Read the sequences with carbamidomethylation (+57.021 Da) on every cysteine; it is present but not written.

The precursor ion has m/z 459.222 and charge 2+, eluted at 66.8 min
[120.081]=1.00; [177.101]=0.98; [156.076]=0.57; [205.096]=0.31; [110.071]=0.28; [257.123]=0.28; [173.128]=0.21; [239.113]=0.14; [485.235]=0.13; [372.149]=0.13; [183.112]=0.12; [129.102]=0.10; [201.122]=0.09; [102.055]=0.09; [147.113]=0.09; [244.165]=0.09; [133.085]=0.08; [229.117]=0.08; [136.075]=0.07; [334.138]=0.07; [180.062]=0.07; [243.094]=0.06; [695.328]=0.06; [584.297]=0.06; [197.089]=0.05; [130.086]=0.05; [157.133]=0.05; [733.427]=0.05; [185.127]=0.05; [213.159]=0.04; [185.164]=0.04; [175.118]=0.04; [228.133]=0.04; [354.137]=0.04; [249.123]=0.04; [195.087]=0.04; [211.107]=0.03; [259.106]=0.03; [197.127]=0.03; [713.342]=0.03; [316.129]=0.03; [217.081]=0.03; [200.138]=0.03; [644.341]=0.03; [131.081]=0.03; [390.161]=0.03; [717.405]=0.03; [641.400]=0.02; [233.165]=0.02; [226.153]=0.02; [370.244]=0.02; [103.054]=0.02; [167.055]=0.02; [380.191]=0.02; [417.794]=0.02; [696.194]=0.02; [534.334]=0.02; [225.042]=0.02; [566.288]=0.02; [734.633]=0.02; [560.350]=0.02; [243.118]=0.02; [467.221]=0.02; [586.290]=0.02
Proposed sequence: GFEVLDTH (0.99)
Modifications: none; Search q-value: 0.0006; Observed mass: 916.429 Da
Peak annotations:
mz,ion
120.081,imm. F
177.101,a2
156.076,y1
205.096,b2
110.071,imm. H
257.123,y2
239.113,y2-H2O
485.235,y4
372.149,y3
201.122,internal EV-CO
102.055,imm. E
229.117,internal EV
334.138,b3
695.328,y6-H2O
584.297,y5
213.159,internal VL
185.164,internal VL-CO
354.137,y3-H2O
211.107,internal EV-H2O
713.342,y6
316.129,b3-H2O
217.081,internal DT
566.288,y5-H2O
243.118,y4++
467.221,y4-H2O

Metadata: The digestion used trypsin. The instrument in this experiment was Q Exactive; ions were fragmented by HCD.